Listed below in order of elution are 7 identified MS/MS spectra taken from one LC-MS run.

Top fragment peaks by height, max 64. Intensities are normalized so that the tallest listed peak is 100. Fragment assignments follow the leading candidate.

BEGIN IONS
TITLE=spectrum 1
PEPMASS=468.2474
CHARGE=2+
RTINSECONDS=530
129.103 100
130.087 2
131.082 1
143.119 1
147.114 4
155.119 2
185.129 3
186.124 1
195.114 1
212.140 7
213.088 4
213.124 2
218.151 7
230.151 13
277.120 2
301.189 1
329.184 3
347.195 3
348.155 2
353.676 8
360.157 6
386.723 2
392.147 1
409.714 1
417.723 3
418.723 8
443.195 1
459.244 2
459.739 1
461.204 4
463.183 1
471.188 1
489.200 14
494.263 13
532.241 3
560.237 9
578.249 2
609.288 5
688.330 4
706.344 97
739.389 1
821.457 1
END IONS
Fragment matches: 147.114: y1; 218.151: y2; 347.195: y3; 494.263: y4; 609.288: y5; 706.344: y6; 353.676: y6++; 417.723: y7++; 230.151: b2; 129.103: y1-H2O; 130.087: y1-NH3; 329.184: y3-H2O; 688.330: y6-H2O; 212.140: b2-H2O; 213.124: b2-NH3; 459.244: parent-H2O++; 459.739: parent-NH3++; 213.088: internal PD; 277.120: internal FE; 348.155: internal FEA; 360.157: internal PDF; 392.147: internal DFE; 463.183: internal DFEA; 489.200: internal PDFE; 560.237: internal PDFEA
Proposed sequence: TKPDFEAK
P(correct): 99%
Theoretical neutral mass: 934.4760 Da
Precursor mass error: +4.5 ppm
Explained intensity: 90%
Bonds covered: 7 of 7
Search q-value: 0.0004
Taxon: Methanococcus maripaludis

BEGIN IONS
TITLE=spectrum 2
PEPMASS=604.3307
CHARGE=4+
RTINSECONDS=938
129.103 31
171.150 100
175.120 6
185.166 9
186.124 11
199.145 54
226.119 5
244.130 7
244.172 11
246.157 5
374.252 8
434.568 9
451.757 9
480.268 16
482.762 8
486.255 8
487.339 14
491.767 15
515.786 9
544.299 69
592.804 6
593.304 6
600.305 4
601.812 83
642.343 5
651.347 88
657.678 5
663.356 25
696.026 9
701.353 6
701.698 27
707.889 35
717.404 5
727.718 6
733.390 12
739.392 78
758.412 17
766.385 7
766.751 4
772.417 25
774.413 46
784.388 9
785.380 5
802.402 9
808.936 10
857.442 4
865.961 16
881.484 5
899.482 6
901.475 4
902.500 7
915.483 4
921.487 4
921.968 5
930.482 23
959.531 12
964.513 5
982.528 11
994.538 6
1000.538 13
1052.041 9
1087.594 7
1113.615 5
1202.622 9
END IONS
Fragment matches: 175.120: y1; 246.157: y2; 374.252: y3; 487.339: y4; 244.172: y4++; 774.413: y7; 902.500: y8; 451.757: y8++; 959.531: y9; 480.268: y9++; 515.786: y10++; 1087.594: y11; 544.299: y11++; 1202.622: y12; 601.812: y12++; 651.347: y13++; 434.568: y13+++; 707.889: y14++; 758.412: y15++; 808.936: y16++; 865.961: y17++; 930.482: y18++; 994.538: y19++; 663.356: y19+++; 1052.041: y20++; 701.698: y20+++; 739.392: y21+++; 772.417: y22+++; 199.145: b2; 899.482: b8; 1000.538: b9; 1113.615: b10; 592.804: y12-H2O++; 593.304: y12-NH3++; 642.343: y13-H2O++; 857.442: y17-NH3++; 921.968: y18-NH3++; 881.484: b8-H2O; 982.528: b9-H2O; 491.767: b9-H2O++; 171.150: a2; 186.124: internal GK; 244.130: internal DK; 486.255: internal IDKE
Proposed sequence: VVIDKENTTIVDGAGKGDDIKAR
P(correct): 99%
Theoretical neutral mass: 2413.2813 Da
Precursor mass error: +5.1 ppm
Explained intensity: 86%
Bonds covered: 20 of 22
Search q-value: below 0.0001
Taxon: Nitratidesulfovibrio vulgaris

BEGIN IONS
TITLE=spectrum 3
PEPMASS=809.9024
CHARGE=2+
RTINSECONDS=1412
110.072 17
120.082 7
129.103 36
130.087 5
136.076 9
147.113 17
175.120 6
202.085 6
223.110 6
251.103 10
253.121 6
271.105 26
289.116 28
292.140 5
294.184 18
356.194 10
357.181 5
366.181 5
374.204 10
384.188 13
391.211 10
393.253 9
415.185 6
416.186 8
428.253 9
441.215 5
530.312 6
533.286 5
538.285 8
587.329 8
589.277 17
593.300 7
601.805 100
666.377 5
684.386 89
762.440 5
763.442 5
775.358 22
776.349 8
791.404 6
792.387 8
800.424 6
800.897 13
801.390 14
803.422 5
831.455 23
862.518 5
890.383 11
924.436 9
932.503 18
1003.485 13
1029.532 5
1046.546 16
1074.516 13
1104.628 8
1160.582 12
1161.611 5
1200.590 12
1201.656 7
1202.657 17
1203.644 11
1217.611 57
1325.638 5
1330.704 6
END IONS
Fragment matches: 147.113: y1; 294.184: y2; 393.253: y3; 530.312: y4; 587.329: y5; 684.386: y6; 831.455: y7; 932.503: y8; 1046.546: y9; 1160.582: y10; 1217.611: y11; 1330.704: y12; 202.085: b3; 289.116: b4; 1325.638: b14; 129.103: y1-H2O; 130.087: y1-NH3; 1029.532: y9-NH3; 1200.590: y11-NH3; 271.105: b4-H2O; 384.188: b5-H2O; 441.215: b6-H2O; 800.897: parent-H2O++; 801.390: parent-NH3++; 292.140: internal PGH; 391.211: internal PGHV; 110.072: imm. H; 120.082: imm. F
Proposed sequence: SGGSIGNNTFPGHVFK
P(correct): 90%
Theoretical neutral mass: 1617.7900 Da
Precursor mass error: +0.2 ppm
Explained intensity: 55%
Bonds covered: 13 of 15
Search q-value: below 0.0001
Taxon: Nitratidesulfovibrio vulgaris

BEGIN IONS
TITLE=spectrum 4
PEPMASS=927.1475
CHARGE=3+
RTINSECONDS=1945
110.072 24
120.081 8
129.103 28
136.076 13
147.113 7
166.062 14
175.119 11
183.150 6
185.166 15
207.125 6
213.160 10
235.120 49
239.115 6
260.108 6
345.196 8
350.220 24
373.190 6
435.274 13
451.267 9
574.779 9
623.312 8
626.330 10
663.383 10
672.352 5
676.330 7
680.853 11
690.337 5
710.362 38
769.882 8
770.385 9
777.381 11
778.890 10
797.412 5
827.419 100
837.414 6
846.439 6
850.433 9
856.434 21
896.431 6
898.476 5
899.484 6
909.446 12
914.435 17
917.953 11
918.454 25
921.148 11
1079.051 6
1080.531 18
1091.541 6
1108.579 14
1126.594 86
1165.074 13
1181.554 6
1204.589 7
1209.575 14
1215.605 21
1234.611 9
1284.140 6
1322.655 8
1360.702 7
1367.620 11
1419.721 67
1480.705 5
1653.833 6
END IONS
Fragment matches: 175.119: y1; 435.274: y3; 663.383: y5; 1080.531: y10; 1209.575: y11; 1322.655: y12; 1419.721: y13; 710.362: y13++; 778.890: y14++; 1653.833: y15; 827.419: y15++; 1079.051: y19++; 1165.074: y21++; 1215.605: y22++; 1284.140: y23++; 213.160: b2; 350.220: b3; 451.267: b4; 623.312: b6; 770.385: b7; 898.476: b8; 1126.594: b10; 1360.702: b12; 680.853: b12++; 850.433: b15++; 918.454: y8-H2O; 769.882: y14-H2O++; 1108.579: b10-H2O; 672.352: b12-NH3++; 185.166: a2; 921.148: parent-H2O+++; 207.125: internal PH-CO; 235.120: internal PH; 239.115: internal HT; 110.072: imm. H; 120.081: imm. F; 899.484: b8 iso1
Proposed sequence: VLHTGDFKIDPHPLEGSGTDLDLFR
P(correct): 99%
Theoretical neutral mass: 2778.3977 Da
Precursor mass error: +8.3 ppm
Explained intensity: 73%
Bonds covered: 15 of 24
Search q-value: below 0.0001
Taxon: Nitratidesulfovibrio vulgaris

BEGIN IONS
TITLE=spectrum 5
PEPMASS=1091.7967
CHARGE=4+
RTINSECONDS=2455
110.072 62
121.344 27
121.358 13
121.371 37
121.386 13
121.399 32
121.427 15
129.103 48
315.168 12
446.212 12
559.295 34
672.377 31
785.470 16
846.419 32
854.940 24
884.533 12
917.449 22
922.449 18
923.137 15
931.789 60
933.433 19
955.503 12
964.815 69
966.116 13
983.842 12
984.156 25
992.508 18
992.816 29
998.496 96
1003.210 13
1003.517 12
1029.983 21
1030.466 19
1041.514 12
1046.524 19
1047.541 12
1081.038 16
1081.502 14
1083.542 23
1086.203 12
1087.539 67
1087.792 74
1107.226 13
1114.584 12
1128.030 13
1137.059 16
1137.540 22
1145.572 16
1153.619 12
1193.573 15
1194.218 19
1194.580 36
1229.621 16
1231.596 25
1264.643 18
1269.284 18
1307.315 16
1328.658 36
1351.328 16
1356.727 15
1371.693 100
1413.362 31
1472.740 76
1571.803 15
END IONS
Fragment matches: 933.433: y8; 1046.524: y9; 1145.572: y10; 1371.693: y12; 1472.740: y13; 1571.803: y14; 854.940: y15++; 1153.619: y21++; 1269.284: y34+++; 315.168: b3; 446.212: b4; 559.295: b5; 672.377: b6; 785.470: b7; 884.533: b8; 1114.584: b10; 1029.983: b18++; 1137.059: b20++; 1193.573: b21++; 1264.643: b23++; 1328.658: b24++; 931.789: b25+++; 964.815: b26+++; 998.496: b27+++; 1231.596: b33+++; 846.419: y15-NH3++; 1128.030: b20-H2O++; 1087.539: parent-NH3++++; 110.072: imm. H; 1087.792: parent-NH3++++ iso1
Proposed sequence: KGEMIILVDDEDRENEGDLTIAAQHVTPEVINFMATHGR
P(correct): 90%
Theoretical neutral mass: 4363.1213 Da
Precursor mass error: +8.3 ppm
Explained intensity: 61%
Bonds covered: 19 of 38
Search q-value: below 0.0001
Taxon: Nitratidesulfovibrio vulgaris

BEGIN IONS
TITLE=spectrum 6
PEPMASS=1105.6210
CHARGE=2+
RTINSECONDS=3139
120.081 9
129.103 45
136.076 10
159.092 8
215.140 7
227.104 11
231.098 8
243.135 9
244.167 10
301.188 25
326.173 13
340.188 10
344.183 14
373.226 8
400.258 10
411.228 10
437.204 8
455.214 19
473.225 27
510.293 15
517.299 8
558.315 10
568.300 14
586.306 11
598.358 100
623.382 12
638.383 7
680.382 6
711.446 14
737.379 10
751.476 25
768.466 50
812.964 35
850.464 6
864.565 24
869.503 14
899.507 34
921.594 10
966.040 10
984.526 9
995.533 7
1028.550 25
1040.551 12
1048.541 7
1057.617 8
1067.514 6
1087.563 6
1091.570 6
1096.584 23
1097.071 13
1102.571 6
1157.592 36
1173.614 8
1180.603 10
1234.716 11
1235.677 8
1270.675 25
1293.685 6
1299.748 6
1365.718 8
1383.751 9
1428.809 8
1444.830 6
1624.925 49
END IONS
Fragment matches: 517.299: y5; 1057.617: y10; 1299.748: y12; 1428.809: y13; 1624.925: y15; 812.964: y15++; 869.503: y16++; 243.135: b2; 344.183: b3; 473.225: b4; 586.306: b5; 129.103: y1-H2O; 711.446: y7-H2O; 326.173: b3-H2O; 455.214: b4-H2O; 568.300: b5-H2O; 215.140: a2; 558.315: a5; 340.188: internal ELP
Proposed sequence: ELTELPVEELAEKVIAGEIK
P(correct): 90%
Theoretical neutral mass: 2209.2093 Da
Precursor mass error: +8.2 ppm
Explained intensity: 32%
Bonds covered: 8 of 19
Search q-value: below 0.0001
Taxon: Methanococcus maripaludis
Likely interfering peptide: IKPEIAVIGPESPLGVGASDLLEEMGIPTVGPK, charge 3, m/z 1105.28; its peaks: 244.167: y2; 301.188: y3; 400.258: y4; 598.358: y6; 751.476: b7; 768.466: y8; 899.507: y9; 1028.550: y10; 1157.592: y11; 1270.675: y12; 1383.751: y13

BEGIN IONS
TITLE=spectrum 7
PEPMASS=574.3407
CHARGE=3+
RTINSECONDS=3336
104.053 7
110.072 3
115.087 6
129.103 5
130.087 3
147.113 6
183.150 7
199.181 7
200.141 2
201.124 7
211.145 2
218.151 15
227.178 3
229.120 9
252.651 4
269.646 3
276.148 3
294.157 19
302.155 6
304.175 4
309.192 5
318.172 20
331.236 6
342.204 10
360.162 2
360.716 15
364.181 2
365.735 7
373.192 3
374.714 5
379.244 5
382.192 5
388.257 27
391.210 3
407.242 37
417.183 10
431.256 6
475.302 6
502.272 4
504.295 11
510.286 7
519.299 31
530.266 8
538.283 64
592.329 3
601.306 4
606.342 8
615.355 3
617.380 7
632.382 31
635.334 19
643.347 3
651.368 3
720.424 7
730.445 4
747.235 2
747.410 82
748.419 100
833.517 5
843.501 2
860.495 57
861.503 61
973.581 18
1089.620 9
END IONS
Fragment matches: 147.113: y1; 218.151: y2; 331.236: y3; 388.257: y4; 519.299: y5; 632.382: y6; 747.410: y7; 860.495: y8; 973.581: y9; 294.157: b3; 407.242: b4; 538.283: b5; 269.646: b5++; 635.334: b6; 318.172: b6++; 748.419: b7; 374.714: b7++; 861.503: b8; 431.256: b8++; 1089.620: b10; 130.087: y1-NH3; 200.141: y2-H2O; 201.124: y2-NH3; 502.272: y5-NH3; 615.355: y6-NH3; 276.148: b3-H2O; 843.501: b8-H2O; 129.103: a2; 379.244: a4; 510.286: a5; 720.424: a7; 183.150: internal PI-CO; 199.181: internal IL-CO; 211.145: internal PI; 227.178: internal IL; 229.120: internal LD; 302.155: internal LMG; 342.204: internal LLD; 360.162: internal DLM; 373.192: internal MGLA; 382.192: internal HIM; 417.183: internal DLMG; 104.053: imm. M; 110.072: imm. H
Proposed sequence: GVHIMPILLDLMGLAK
P(correct): 90%
Theoretical neutral mass: 1719.9780 Da
Precursor mass error: +13.0 ppm
Explained intensity: 87%
Bonds covered: 13 of 15
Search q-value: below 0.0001
Taxon: Methanococcus maripaludis

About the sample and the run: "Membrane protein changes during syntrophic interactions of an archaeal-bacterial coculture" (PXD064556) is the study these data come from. The study covers Nitratidesulfovibrio vulgaris str. Hildenborough and Methanococcus maripaludis S2. Sample details: material: whole cells; medium: CCMA medium, anaerobic, 37 °C; time: stationary phase. The digestion used trypsin. For these measurements the instrument was Orbitrap Exploris 480 and fragmentation was done by HCD.